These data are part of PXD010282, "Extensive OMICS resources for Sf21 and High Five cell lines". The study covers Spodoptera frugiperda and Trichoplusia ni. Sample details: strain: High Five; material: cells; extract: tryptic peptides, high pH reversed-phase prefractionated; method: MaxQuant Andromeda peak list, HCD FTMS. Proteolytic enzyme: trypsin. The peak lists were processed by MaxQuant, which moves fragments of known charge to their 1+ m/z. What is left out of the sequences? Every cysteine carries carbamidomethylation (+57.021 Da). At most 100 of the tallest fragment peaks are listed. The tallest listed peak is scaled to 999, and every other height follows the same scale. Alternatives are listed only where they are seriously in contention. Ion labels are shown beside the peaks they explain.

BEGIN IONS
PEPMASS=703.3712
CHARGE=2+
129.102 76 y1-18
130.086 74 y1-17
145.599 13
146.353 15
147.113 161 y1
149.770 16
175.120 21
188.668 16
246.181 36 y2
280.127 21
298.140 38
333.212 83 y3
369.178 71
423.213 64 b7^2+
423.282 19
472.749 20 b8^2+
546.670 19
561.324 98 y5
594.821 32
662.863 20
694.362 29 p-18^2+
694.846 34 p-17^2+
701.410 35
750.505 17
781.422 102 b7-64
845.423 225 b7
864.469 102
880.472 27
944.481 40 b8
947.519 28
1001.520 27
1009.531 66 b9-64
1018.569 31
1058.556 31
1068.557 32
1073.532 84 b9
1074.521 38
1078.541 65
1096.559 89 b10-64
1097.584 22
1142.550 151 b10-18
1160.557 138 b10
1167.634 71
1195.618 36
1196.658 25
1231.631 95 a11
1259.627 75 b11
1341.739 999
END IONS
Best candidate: LRELM[+15.9949]ADVESVK (90%)
Mods: oxidation on M5 | Molecular formula: C59H104N16O21S | Explained intensity: 48% | Cleavages seen: 5 of 11 | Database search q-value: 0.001 | Observed mass: 1404.728 Da